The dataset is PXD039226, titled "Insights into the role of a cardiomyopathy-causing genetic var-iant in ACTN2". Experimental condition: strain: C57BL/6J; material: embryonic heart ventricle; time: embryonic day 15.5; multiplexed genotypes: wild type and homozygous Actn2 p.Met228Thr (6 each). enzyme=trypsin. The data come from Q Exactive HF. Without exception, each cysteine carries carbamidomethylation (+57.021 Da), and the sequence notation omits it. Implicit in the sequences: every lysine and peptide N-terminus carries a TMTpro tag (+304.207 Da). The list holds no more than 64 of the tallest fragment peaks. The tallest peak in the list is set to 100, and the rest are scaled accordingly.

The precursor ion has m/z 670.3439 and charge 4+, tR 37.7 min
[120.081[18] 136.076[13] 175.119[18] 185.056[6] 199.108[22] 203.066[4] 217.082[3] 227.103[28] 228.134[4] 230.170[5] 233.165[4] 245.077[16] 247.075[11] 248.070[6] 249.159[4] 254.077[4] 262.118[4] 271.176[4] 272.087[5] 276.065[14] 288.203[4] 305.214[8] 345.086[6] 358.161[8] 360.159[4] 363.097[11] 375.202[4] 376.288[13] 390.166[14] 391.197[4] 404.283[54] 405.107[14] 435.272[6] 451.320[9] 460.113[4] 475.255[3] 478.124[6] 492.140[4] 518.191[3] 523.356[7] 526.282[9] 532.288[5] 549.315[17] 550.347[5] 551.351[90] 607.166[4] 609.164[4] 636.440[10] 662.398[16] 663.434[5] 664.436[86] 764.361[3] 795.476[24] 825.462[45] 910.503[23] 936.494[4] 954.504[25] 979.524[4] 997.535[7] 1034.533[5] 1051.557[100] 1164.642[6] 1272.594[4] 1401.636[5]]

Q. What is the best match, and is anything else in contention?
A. VFIMDSCDELIPEYLNFIR
Chance of being right: 99%

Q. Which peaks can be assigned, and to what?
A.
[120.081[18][imm. F] 136.076[13][imm. Y] 175.119[18][y(1)] 185.056[6][int DS-H2O] 199.108[22][int PE-CO] 203.066[4][int DS] 217.082[3][int DE-CO] 227.103[28][int PE] 228.134[4][int LN] 230.170[5][?] 233.165[4][?] 245.077[16][int DE] 247.075[11][int MD] 248.070[6][int SC] 249.159[4][?] 254.077[4][?] 262.118[4][int NF] 271.176[4][y(2)-NH3] 272.087[5][?] 276.065[14][int CD] 288.203[4][y(2)] 305.214[8][whole tag] 345.086[6][int DSC-H2O] 358.161[8][int DEL] 360.159[4][int IMD] 363.097[11][int DSC] 375.202[4][int LNF] 376.288[13][a(1)] 390.166[14][int PEY] 391.197[4][int YLN] 404.283[54][b(1)] 405.107[14][int CDE] 435.272[6][y(3)] 451.320[9][?] 460.113[4][?] 475.255[3][?] 478.124[6][int DSCD] 492.140[4][int SCDE] 518.191[3][int CDEL] 523.356[7][a(2)] 526.282[9][y(8)++] 532.288[5][y(4)-NH3] 549.315[17][y(4)] 550.347[5][?] 551.351[90][b(2)] 607.166[4][?] 609.164[4][?] 636.440[10][a(3)] 662.398[16][y(5)] 663.434[5][?] 664.436[86][b(3)] 764.361[3][int PEYLNF] 795.476[24][b(4)] 825.462[45][y(6)] 910.503[23][b(5)] 936.494[4][y(7)-H2O] 954.504[25][y(7)] 979.524[4][b(6)-H2O] 997.535[7][b(6)] 1034.533[5][y(8)-NH3] 1051.557[100][y(8)] 1164.642[6][y(9)] 1272.594[4][b(8)] 1401.636[5][b(9)]]

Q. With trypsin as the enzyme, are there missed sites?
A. Count: 0.

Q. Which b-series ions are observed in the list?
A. b1, b2, b3, b4, b5, b6, b8 and b9.

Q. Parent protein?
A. Heat shock protein HSP 90-beta (Hsp90ab1, P11499), residues 360 to 378.